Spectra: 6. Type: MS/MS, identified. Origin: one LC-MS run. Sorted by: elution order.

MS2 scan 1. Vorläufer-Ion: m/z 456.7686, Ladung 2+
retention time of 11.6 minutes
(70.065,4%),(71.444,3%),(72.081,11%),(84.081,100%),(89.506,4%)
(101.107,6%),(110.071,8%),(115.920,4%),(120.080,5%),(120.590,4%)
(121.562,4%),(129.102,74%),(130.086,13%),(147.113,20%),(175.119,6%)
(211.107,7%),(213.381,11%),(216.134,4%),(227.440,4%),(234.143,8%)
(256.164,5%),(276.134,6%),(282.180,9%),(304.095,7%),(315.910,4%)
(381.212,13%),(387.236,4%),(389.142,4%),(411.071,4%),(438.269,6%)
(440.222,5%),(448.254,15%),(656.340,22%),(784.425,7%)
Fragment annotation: immonium K-NH3 = 84.081, y1-H2O = 129.102, y5 = 656.340, y1 = 147.113, precursor-NH3²⁺ = 448.254, y1-NH3 = 130.086, y3 = 381.212, y2 = 234.143, y6 = 784.425, a1 = 101.107, immonium F = 120.080, b3-NH3 = 387.236, y2-H2O = 216.134
Match: KKFQFSK
Match confidence: high, 99%
Share of listed intensity explained: 71%
Bonds covered: 5 of 6

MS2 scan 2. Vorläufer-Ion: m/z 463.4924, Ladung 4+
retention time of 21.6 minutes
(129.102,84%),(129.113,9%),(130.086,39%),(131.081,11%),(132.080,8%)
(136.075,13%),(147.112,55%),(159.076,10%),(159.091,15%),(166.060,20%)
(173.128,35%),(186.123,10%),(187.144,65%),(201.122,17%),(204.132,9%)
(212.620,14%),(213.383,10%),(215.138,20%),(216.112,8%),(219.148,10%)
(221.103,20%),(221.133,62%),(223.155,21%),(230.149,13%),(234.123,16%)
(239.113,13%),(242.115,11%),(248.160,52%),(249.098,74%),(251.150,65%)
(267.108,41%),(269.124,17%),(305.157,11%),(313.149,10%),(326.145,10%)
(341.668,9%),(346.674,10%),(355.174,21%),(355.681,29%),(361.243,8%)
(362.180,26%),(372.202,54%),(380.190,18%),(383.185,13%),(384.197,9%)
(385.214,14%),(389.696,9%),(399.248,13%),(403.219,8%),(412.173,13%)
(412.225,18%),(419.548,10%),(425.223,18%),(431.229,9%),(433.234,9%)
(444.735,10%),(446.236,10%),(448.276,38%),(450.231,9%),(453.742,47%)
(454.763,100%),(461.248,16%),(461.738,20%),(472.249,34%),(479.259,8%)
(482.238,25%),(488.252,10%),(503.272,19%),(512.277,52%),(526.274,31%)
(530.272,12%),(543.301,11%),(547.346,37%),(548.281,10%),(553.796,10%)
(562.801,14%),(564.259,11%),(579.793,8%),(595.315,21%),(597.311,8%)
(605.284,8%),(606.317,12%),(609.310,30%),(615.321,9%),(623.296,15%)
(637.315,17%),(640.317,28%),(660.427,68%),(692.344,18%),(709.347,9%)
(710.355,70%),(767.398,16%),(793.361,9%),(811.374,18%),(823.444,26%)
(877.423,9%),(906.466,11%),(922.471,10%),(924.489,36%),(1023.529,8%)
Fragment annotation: y1-H2O = 129.102, y6 = 710.355, y1 = 147.112, b3 = 372.202, y2 = 248.160, y9²⁺ = 512.277, y8-H2O²⁺ = 453.742, y1-NH3 = 130.086, y8 = 924.489, y4 = 472.249, b5 = 526.274, y5 = 609.310, y6²⁺ = 355.681, b6 = 640.317, y7 = 823.444, b3-NH3 = 355.174, y9-H2O²⁺ = 503.272, y6-H2O = 692.344, b8-NH3 = 811.374, y7²⁺ = 412.225, int PGN = 269.124, immonium W = 159.091, b6-NH3 = 623.296, y3 = 385.214, y10²⁺ = 562.801, y2-H2O = 230.149, y11²⁺ = 606.317, y5²⁺ = 305.157, y8-H2O = 906.466, y10-H2O²⁺ = 553.796, y6-H2O²⁺ = 346.674, int THS = 326.145, b2 = 186.123, b7-H2O = 709.347, y7-H2O²⁺ = 403.219, y11-H2O²⁺ = 597.311
Match: KGWPGNSTVTLTHSHTK
Match confidence: high, 99%
Share of listed intensity explained: 43%
Bonds covered: 14 of 16

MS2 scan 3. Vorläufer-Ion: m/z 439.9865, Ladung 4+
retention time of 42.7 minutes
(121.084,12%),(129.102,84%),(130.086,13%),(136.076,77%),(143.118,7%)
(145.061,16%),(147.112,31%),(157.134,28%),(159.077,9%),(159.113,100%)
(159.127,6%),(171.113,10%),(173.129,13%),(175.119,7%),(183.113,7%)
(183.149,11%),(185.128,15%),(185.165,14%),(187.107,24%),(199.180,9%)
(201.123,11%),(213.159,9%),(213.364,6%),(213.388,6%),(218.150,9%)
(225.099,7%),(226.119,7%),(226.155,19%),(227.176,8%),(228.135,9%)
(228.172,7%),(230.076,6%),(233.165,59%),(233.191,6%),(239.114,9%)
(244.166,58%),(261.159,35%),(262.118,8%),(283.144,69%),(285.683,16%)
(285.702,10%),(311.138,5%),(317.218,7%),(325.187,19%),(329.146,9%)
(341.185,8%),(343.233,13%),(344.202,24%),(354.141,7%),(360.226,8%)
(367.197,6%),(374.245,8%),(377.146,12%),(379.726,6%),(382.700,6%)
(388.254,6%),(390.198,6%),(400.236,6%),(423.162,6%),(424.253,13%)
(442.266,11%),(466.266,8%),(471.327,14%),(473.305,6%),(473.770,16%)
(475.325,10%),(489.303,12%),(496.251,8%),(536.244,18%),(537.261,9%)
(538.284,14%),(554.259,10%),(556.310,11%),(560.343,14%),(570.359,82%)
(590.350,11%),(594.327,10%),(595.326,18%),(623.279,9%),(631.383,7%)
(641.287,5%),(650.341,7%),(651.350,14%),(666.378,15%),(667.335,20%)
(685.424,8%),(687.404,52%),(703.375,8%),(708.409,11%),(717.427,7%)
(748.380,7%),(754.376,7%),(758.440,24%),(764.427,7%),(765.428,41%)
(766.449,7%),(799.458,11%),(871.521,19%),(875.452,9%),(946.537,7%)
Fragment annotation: y1-H2O = 129.102, y2 = 244.166, y1 = 147.112, y2-H2O = 226.155, y8²⁺ = 473.770, b2 = 145.061, y4 = 471.327, y1-NH3 = 130.086, y3 = 343.233, y7 = 799.458, y5²⁺ = 285.702, y6 = 685.424, y12³⁺ = 466.266, b14-H2O²⁺ = 748.380, y8 = 946.537, y7²⁺ = 400.236
Match: GSDTHSLIFNDVKVPK
Match confidence: fairly high, 90%
Share of listed intensity explained: 20%
Bonds covered: 10 of 15

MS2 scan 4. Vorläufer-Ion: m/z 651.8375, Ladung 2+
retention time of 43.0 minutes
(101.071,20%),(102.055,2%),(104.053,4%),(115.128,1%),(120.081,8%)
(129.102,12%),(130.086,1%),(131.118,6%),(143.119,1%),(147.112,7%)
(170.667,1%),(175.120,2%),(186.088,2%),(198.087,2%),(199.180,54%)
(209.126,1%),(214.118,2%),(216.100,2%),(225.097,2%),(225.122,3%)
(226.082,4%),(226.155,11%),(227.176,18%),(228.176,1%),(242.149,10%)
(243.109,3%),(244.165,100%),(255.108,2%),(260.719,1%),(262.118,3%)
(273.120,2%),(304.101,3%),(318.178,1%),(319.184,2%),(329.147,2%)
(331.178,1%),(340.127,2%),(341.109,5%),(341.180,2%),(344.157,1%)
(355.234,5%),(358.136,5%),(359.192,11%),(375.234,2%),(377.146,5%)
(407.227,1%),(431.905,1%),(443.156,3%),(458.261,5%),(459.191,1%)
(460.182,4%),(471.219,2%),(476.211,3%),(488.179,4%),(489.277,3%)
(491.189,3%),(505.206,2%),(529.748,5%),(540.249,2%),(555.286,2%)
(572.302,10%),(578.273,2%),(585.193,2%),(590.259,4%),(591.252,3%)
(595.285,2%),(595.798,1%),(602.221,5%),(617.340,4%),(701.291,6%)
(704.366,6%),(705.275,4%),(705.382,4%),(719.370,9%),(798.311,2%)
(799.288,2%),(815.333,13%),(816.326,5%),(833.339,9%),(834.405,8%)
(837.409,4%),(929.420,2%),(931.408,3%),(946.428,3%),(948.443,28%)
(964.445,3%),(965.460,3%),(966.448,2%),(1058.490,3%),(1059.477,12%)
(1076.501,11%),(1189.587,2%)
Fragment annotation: y2 = 244.165, a2 = 199.180, y8 = 948.443, immonium Q = 101.071, b2 = 227.176, y9-NH3 = 1059.477, y1-H2O = 129.102, y2-H2O = 226.155, y9 = 1076.501, y3 = 359.192, y5 = 572.302, int LQ = 242.149, y6 = 719.370, y7 = 834.405, immonium F = 120.081, y1 = 147.112, y9-H2O²⁺ = 529.748, int NDF = 377.146, b3 = 355.234, int QND = 358.136, y4 = 458.261, int QN = 243.109, int DFNV = 476.211, y9-H2O = 1058.490, int NDFN = 491.189, y8-NH3 = 931.408, int FN = 262.118, y10 = 1189.587, int NV = 214.118, int QNDF = 505.206, int LQND = 471.219, int NVD = 329.147, y3-H2O = 341.180, y1-NH3 = 130.086
Match: ILQNDFNVDPK
Match confidence: high, 99%
Share of listed intensity explained: 69%
Bonds covered: 10 of 10
Probably mixed in: ASNAGGVATSGLEMSQNSLR (3+, m/z 650.65): y1 = 175.120, b3 = 273.120, b4 = 344.157, y3 = 375.234, y4 = 489.277, y5 = 617.340, y6 = 704.366, y8 = 964.445

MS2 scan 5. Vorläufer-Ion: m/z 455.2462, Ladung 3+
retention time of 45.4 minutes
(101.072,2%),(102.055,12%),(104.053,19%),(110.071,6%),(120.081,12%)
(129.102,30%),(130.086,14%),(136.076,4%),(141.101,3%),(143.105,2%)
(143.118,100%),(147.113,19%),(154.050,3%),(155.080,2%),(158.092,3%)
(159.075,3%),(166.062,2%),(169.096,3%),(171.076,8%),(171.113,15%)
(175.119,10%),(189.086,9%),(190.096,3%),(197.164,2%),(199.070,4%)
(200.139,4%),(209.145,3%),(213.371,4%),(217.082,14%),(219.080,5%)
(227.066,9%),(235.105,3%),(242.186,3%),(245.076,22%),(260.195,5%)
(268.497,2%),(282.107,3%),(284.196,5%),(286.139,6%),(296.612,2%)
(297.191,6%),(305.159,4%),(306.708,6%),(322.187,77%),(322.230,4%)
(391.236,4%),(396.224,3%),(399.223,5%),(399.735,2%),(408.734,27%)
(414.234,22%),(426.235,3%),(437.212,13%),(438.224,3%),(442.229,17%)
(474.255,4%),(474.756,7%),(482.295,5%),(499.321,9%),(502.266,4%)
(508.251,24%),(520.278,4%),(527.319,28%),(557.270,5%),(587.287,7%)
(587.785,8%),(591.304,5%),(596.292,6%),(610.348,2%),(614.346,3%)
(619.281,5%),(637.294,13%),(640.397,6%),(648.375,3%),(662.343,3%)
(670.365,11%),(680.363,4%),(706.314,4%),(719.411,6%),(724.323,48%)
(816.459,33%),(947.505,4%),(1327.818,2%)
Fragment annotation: y2 = 322.187, y6 = 724.323, b5 = 527.319, y4 = 508.251, b4 = 414.234, y3 = 437.212, y5 = 637.294, immonium E = 102.055, immonium F = 120.081, y1 = 175.119, a5 = 499.321, b6 = 640.397, int GDI = 286.139, int GDII = 399.223, y5-H2O = 619.281, y6-H2O = 706.314, y2-NH3 = 305.159, y1-NH3 = 158.092, b3-H2O²⁺ = 141.101, b4-H2O = 396.224, b2 = 242.186
Match: IKGDIISEADFR
Match confidence: high, 99%
Share of listed intensity explained: 37%
Bonds covered: 9 of 11
Probably mixed in: GLEDMPAKEMLK (3+, m/z 454.57): y1 = 147.113, b2 = 171.113, y2 = 260.195, y3 = 391.236, y4 = 520.278, y5 = 648.375, y6 = 719.411, y7 = 816.459, y8 = 947.505

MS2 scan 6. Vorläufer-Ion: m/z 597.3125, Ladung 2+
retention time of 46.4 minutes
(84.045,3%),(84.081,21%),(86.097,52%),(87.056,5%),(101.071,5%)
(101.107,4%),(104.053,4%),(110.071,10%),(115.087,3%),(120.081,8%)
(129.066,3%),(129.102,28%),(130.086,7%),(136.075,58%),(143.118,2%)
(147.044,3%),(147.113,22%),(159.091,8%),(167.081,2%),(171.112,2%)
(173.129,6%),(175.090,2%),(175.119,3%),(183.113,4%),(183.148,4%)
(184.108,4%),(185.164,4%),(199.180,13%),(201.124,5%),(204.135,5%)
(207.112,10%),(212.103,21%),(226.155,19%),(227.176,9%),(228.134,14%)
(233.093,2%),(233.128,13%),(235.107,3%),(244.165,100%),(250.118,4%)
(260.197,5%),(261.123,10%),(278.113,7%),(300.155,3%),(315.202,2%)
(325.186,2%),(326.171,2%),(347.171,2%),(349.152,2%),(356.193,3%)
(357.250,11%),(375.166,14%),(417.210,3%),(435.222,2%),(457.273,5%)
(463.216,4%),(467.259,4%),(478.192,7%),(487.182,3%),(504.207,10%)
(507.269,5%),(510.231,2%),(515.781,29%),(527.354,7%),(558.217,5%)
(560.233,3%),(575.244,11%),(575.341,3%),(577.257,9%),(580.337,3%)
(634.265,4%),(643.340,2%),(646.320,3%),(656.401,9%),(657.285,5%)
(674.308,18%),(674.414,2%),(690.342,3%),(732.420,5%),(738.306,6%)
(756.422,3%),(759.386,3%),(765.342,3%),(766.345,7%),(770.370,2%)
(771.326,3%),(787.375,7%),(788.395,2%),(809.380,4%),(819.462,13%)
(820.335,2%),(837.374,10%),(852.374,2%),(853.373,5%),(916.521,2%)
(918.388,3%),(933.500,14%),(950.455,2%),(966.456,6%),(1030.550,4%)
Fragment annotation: y2 = 244.165, immonium Y = 136.075, immonium L/I = 86.097, y9²⁺ = 515.781, y1-H2O = 129.102, y1 = 147.113, int PN = 212.103, immonium K-NH3 = 84.081, y2-H2O = 226.155, int PNYEAV = 674.308, y8 = 933.500, b3 = 375.166, y7 = 819.462, a2 = 233.128, int PNYEA = 575.244, y3 = 357.250, b2 = 261.123, b7 = 837.374, int PNYE = 504.207, y6 = 656.401, int NYEA = 478.192, int NY = 278.113, y5 = 527.354, y1-NH3 = 130.086, b6 = 738.306, immonium N = 87.056, y9-NH3²⁺ = 507.269, int YEAV = 463.216, a7 = 809.380, int PN-CO = 184.108, y9 = 1030.550, y8²⁺ = 467.259, immonium K = 101.107, int NY-CO = 250.118, int EAV = 300.155, immonium E-H2O = 84.045, b8 = 950.455, int AV-CO = 143.118, int AV = 171.112, a3 = 347.171
Match: YPNYEAVIPK
Match confidence: high, 99%
Share of listed intensity explained: 69%
Bonds covered: 9 of 9

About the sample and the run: The sample originates from Maribacter sp. MAR_2009_72. Cells pelleted, bead-beating lysis, short SDS-PAGE run, in-gel trypsin digestion, C18 desalting; EASY-nLC 1200 with self-packed C18 column, 85 min gradient, Q Exactive HF data-dependent top 15 acquisition, label-free quantification. Sample conditions: strain: MAR_2009_72 (DSM 29384); material: cells; medium: HaHa_100V with 0.3 g/L casamino acids; treatment: galactose; dose: 2 g/L; time: harvest at OD600 0.25. Proteolytic enzyme: trypsin. These are HCD spectra acquired on Q Exactive HF.